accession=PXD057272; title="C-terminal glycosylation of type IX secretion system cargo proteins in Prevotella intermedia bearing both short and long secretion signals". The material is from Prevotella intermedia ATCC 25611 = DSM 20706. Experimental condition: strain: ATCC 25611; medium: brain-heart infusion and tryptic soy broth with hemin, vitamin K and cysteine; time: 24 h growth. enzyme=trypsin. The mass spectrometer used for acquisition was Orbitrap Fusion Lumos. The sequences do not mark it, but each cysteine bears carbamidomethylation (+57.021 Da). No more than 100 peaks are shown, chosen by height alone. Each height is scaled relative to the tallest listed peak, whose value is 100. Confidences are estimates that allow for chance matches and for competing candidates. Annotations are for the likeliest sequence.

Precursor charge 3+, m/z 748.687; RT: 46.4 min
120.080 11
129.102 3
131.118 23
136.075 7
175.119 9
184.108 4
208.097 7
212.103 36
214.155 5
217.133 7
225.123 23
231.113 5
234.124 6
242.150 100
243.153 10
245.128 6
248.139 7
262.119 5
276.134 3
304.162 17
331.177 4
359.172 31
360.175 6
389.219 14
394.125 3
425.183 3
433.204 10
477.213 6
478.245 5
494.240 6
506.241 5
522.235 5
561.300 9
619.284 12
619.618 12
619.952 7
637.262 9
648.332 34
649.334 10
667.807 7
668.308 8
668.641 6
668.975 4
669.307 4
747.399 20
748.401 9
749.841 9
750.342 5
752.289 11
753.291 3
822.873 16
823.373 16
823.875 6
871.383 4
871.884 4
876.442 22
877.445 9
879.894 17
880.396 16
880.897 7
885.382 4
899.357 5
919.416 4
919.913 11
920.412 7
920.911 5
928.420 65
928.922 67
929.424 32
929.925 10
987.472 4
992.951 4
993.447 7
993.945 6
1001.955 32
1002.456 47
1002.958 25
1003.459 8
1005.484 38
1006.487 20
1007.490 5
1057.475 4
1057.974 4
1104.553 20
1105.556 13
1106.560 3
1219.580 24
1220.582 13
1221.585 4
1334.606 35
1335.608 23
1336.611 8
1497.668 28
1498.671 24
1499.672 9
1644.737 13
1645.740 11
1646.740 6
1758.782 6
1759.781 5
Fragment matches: 175.119 y1 | 304.162 y2 | 433.204 y3 | 561.300 y4 | 648.332 y5 | 876.442 y7 | 1005.484 y8 | 1104.553 y9 | 1219.580 y10 | 1334.606 y11 | 667.807 y11²⁺ | 1644.737 y13 | 822.873 y13²⁺ | 1758.782 y14 | 879.894 y14²⁺ | 928.420 y15²⁺ | 619.284 y15³⁺ | 1001.955 y16²⁺ | 668.308 y16³⁺ | 242.150 b2 | 389.219 b3 | 987.472 y8-H2O | 494.240 y8-H2O²⁺ | 871.383 y14-NH3²⁺ | 919.416 y15-H2O²⁺ | 919.913 y15-NH3²⁺ | 992.951 y16-H2O²⁺ | 993.447 y16-NH3²⁺ | 1057.475 y17-NH3²⁺ | 225.123 b2-NH3 | 214.155 a2 | 184.108 int PN-CO | 212.103 int PN | 217.133 int FP-CO | 234.124 int NF-CO | 245.128 int FP | 248.139 int QF-CO | 262.119 int NF | 276.134 int QF | 359.172 int FPN | 394.125 int YDD | 425.183 int NFY | 506.241 int FPNF | 522.235 int PNFY | 637.262 int PNFYD | 752.289 int PNFYDD | 120.080 F immonium | 136.075 Y immonium | 243.153 b2 isotope | 360.175 int FPN isotope | 619.618 y15³⁺ isotope | 619.952 y15³⁺ 2nd isotope | 649.334 y5 isotope | 668.641 y16³⁺ isotope | 668.975 y16³⁺ 2nd isotope | 669.307 y16³⁺ 3rd isotope | 753.291 int PNFYDD isotope | 823.373 y13²⁺ isotope | 823.875 y13²⁺ 2nd isotope | 871.884 y14-NH3²⁺ isotope | 877.445 y7 isotope | 880.396 y14²⁺ isotope | 880.897 y14²⁺ 2nd isotope | 920.412 y15-NH3²⁺ isotope | 920.911 y15-NH3²⁺ 2nd isotope | 928.922 y15²⁺ isotope | 929.424 y15²⁺ 2nd isotope | 929.925 y15²⁺ 3rd isotope | 993.945 y16-NH3²⁺ isotope | 1002.456 y16²⁺ isotope | 1002.958 y16²⁺ 2nd isotope | 1003.459 y16²⁺ 3rd isotope | 1006.487 y8 isotope | 1007.490 y8 2nd isotope | 1057.974 y17-NH3²⁺ isotope | 1105.556 y9 isotope | 1106.560 y9 2nd isotope | 1220.582 y10 isotope | 1221.585 y10 2nd isotope | 1335.608 y11 isotope | 1336.611 y11 2nd isotope | 1645.740 y13 isotope | 1646.740 y13 2nd isotope | 1759.781 y14 isotope
Match: IQFPNFYDDVEEVSKEER
Conf.: near certain
Other contenders: n/a
PTMs: none
Chemical formula: C100H146N24O35
Calculated mass: 2243.0382 Da
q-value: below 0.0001
Stretches of unproven order: I1-Q2, F6-Y7, E12-V13